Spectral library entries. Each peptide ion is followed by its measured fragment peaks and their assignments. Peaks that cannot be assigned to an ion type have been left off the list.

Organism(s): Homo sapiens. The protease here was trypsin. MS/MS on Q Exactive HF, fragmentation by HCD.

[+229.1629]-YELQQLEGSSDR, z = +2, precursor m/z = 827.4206
112.0872[12] immonium R-NH3,
136.0757[8] immonium Y,
157.1084[5] y1-H2O,
158.0923[21] y1-NH3,
175.1189[96] y1,
225.1233[4] EL-H2O internal,
230.1701[100] intact tag,
242.1498[7] LQ internal,
243.1338[6] EL internal,
257.1240[5] QQ internal,
273.1190[11] y2-NH3,
360.1510[6] y3-NH3,
365.2380[23] a1,
370.2079[6] LQQ internal,
393.2334[31] b1,
464.2097[6] y4,
494.2808[26] a2,
503.2210[4] y5-H2O,
504.2041[7] y5-NH3,
521.2313[42] y5,
522.2759[75] b2,
607.3636[12] a3,
635.3600[37] b3,
650.2737[11] y6,
735.4229[8] a4,
763.3602[12] y7,
763.4180[39] b4,
818.4113[6] p-H2O^2,
863.4805[10] a5,
891.4171[9] y8,
891.4766[48] b5,
1002.4490[7] y9-NH3,
1004.5610[10] b6,
1019.4752[11] y9,
1132.5579[23] y10,
1133.6141[9] b7,
1261.6016[18] y11
Match confidence: secure